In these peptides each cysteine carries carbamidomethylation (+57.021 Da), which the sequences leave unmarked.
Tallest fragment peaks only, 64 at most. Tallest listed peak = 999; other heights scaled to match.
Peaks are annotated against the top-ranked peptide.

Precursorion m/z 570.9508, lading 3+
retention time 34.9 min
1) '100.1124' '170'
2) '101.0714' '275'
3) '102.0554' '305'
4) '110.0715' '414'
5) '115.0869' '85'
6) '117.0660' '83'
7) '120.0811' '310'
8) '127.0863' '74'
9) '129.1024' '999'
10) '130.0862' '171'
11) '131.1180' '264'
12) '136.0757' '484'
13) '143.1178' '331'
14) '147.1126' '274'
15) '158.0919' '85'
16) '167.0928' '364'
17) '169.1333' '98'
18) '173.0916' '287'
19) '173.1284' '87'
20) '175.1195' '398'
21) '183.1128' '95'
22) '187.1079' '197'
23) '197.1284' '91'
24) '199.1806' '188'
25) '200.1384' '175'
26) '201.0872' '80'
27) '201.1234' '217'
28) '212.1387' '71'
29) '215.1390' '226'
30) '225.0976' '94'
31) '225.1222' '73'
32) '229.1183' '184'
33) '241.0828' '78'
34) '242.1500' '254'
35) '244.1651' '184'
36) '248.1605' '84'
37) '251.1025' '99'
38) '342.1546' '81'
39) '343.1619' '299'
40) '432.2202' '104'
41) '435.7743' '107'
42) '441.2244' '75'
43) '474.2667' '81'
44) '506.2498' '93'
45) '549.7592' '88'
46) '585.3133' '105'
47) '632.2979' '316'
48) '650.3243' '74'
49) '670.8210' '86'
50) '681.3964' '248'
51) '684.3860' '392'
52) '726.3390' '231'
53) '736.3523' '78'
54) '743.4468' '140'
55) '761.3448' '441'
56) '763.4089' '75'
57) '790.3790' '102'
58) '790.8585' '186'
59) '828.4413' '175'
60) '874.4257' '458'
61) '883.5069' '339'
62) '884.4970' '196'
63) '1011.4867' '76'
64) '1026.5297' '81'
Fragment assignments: imm Q = 101.0714, imm E = 102.0554, imm H = 110.0715, y1-NH3 = 158.0919, y1 = 175.1195, b2-NH3 = 225.1222, b2 = 242.1500, y4 = 432.2202, y9++ = 506.2498, y10++ = 549.7592, y6 = 632.2979, y12++ = 670.8210, y13-H2O++ = 726.3390, y7 = 761.3448, y14-H2O++ = 790.3790, y14-NH3++ = 790.8585, y8 = 874.4257, y9 = 1011.4867
Best match: IQELESHLEAEEGAR (confidence 90%)
Molecular formula: C71H115N21O28; Cleavages seen: 9 of 14; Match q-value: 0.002; From protein: Myosin-14 (Myh14, Q6URW6); Residues: 973-987

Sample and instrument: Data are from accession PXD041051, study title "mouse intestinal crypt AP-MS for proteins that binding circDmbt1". Sample from Mus musculus. Sample conditions: material: intestinal crypt protein extract; treatment: control RNA probe pull-down; extract: biotin RNA probe pull-down eluate. The sample was digested using trypsin. The fragmentation method was HCD, and the measurements were made on Q Exactive.